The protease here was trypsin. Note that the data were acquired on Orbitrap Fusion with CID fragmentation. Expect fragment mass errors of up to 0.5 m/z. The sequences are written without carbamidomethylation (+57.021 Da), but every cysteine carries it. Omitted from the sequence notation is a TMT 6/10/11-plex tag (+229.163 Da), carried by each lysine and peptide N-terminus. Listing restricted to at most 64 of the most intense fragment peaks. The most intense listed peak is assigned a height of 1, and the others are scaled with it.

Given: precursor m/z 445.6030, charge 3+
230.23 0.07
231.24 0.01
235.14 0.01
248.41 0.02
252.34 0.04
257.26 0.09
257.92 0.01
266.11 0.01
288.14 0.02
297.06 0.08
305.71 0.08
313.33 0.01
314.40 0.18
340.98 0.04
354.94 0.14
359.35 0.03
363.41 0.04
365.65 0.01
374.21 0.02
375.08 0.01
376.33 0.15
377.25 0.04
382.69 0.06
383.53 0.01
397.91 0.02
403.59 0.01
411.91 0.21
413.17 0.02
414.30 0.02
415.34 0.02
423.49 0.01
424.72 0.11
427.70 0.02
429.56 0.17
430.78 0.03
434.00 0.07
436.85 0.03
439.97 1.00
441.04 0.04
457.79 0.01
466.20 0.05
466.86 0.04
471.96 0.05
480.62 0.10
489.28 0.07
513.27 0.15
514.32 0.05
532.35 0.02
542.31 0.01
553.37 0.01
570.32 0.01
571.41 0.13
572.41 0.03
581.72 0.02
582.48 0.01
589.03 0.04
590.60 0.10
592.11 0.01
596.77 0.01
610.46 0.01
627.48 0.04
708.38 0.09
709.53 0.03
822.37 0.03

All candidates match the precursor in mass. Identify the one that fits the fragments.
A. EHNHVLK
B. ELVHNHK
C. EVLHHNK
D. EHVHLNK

(B)

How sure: 99%
Ion assignments: y2++ at 257.26 | y3++ at 314.40 | b4++ at 354.94 | y1 at 376.33 | y1 13C at 377.25 | y4++ at 382.69 | b5++ at 411.91 | parent-H2O+++ at 439.97 | b6++ or y6-NH3++ at 480.62 | y2 at 513.27 | y2 13C at 514.32 | b3 at 571.41 | b3 13C at 572.41 | y3 at 627.48 | b4 at 708.38 | b4 13C at 709.53 | b5 at 822.37